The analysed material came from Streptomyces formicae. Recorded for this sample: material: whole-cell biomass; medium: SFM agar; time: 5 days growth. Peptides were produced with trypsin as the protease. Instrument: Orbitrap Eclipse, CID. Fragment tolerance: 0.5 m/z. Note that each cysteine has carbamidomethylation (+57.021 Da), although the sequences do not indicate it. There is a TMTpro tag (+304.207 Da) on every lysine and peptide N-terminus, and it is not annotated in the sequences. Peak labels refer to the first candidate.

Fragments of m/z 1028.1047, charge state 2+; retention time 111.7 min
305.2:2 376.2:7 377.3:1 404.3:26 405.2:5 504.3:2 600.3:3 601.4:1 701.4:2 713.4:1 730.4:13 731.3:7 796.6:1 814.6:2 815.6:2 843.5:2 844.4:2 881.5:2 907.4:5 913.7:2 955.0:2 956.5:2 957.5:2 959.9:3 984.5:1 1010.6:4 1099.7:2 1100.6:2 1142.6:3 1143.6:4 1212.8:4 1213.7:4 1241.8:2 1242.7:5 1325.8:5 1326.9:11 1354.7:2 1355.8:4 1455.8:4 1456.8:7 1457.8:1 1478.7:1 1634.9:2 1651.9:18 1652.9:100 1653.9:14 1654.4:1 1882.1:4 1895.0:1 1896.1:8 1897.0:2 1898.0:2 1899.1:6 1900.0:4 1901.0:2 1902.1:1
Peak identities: a1 (376.2); b1 (404.3); b1 iso1 (405.2); y4 (504.3); b3 (600.3); b3 iso1 (601.4); b4 (701.4); y6 (730.4); y6 iso1 (731.3); b5 (814.6); y7 (843.5); b6 (913.7); y8 (956.5); b8 (1099.7); y10 (1142.6); b9 (1212.8); y11 (1241.8); b10 (1325.8); y13 (1455.8); y15 (1651.9)
Best candidate: VPVTIVDALLPELTDR
Match probability: 99%
Close rivals: none close
Matched intensity: 35%; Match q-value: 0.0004; From protein: Uncharacterized protein (KY5_4994c, A0A291QEH9); Residues: 344-359; Order taken from the database: P2-V3, D7-A8, P11-E12, L13-R16